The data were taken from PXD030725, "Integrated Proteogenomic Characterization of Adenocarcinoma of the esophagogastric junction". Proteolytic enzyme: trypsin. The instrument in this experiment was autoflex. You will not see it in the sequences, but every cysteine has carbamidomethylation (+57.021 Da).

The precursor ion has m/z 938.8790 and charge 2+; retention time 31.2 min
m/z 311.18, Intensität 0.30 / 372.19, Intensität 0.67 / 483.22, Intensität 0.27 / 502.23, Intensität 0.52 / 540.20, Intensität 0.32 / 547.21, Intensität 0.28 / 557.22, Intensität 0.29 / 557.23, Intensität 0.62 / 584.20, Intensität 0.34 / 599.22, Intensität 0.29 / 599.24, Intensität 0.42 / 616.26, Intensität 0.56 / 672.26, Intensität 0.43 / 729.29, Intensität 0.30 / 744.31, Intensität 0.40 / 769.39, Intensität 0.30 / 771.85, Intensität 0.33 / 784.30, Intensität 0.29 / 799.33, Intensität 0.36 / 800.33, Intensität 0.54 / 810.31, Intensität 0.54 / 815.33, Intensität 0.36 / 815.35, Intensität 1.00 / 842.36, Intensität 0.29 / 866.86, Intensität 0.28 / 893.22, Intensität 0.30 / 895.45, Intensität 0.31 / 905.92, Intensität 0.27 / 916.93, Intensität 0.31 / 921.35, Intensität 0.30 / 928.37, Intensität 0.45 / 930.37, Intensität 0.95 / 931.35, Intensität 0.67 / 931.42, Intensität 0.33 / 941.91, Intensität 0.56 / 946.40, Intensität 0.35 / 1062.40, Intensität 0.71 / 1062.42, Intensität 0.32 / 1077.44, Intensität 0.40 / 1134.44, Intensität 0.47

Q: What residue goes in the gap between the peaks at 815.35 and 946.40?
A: Subtraction gives 131.05, which matches the residue mass of methionine (M) (131.04).

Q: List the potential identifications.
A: SGLNEDQAMMQDCYSK
Estimated probability: 0.99

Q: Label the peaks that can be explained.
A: 372.19 b4, 483.22 b5-H2O, 557.23 y4, 599.22 b6-NH3, 616.26 b6, 672.26 y5, 744.31 b7, 800.33 y6, 810.31 y13 2+, 815.35 b8, 866.86 y14 2+, 928.37 b9-H2O, 930.37 precursor-NH3 2+, 931.35 y7, 946.40 b9, 1062.40 y8, 1077.44 b10

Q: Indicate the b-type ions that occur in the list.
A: b4, b6, b7, b8, b9 and b10.